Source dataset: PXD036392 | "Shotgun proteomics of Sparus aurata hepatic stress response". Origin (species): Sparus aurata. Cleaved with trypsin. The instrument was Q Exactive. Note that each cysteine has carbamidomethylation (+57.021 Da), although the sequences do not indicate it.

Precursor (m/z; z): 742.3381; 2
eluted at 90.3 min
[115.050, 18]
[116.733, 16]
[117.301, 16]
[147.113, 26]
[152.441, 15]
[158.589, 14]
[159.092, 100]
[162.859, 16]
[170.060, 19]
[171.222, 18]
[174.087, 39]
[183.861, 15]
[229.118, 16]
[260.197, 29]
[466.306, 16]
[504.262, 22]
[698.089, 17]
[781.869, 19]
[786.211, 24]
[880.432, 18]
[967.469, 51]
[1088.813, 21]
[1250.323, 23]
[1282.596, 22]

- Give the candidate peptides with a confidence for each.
  NSWESNVYEDLK - firm, 99%

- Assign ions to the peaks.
  y1: 147.11
y2: 260.20
y4: 504.26
y7: 880.43
y8: 967.47
y10: 1282.60
a2: 174.09
DL internal: 229.12
W immonium: 159.09

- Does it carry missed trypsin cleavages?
  Missed cleavages: none.

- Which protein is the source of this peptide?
  Transferrin receptor protein 1 (LOC115573414, A0A671UQF5), residues 526 to 537.

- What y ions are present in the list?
  y1, y2, y4, y7, y8 and y10.